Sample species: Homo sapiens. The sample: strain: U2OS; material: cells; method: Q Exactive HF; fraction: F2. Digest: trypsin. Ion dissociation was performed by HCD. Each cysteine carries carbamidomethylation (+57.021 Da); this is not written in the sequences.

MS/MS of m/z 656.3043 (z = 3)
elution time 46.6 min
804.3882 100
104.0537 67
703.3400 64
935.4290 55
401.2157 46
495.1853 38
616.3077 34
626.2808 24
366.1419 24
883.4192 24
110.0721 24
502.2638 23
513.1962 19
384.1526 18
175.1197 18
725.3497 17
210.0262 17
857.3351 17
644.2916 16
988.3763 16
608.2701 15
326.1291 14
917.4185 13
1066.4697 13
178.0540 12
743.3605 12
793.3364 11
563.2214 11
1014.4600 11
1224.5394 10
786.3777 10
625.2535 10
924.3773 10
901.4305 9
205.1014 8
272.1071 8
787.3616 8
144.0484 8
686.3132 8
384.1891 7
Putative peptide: EGGGTELVGTMMTSNTPER
Match confidence: 99%
Mods: none; Molecular formula: C78H131N23O32S2; Monoisotopic mass: 1965.8772 Da; Error: +7.0 ppm; Explained intensity: 72%; Protein: Zinc finger protein 827 (ZNF827, Q17R98); Species: Homo sapiens; Neutral mass: 1965.891 Da; Order not fixed by the main ion series: E1-L7, G9-T10, P17-E18
Peaks accounted for:
| m/z | ion |
|---|---|
| 104.0537 | immonium M |
| 175.1197 | y1+ |
| 384.1526 | b5-H2O+ |
| 384.1891 | y3-NH3+ |
| 401.2157 | y3+ |
| 502.2638 | y4+ |
| 513.1962 | b6-H2O+ |
| 616.3077 | y5+ |
| 626.2808 | b7-H2O+ |
| 644.2916 | b7+ |
| 686.3132 | y6-NH3+ |
| 703.3400 | y6+ |
| 725.3497 | b8-H2O+ |
| 743.3605 | b8+ |
| 786.3777 | y7-H2O+ |
| 787.3616 | y7-NH3+ |
| 804.3882 | y7+ |
| 883.4192 | b10-H2O+ |
| 901.4305 | b10+ |
| 917.4185 | y8-H2O+ |
| 935.4290 | y8+ |
| 1014.4600 | b11-H2O+ |
| 1066.4697 | y9+ |
| 1224.5394 | y11+ |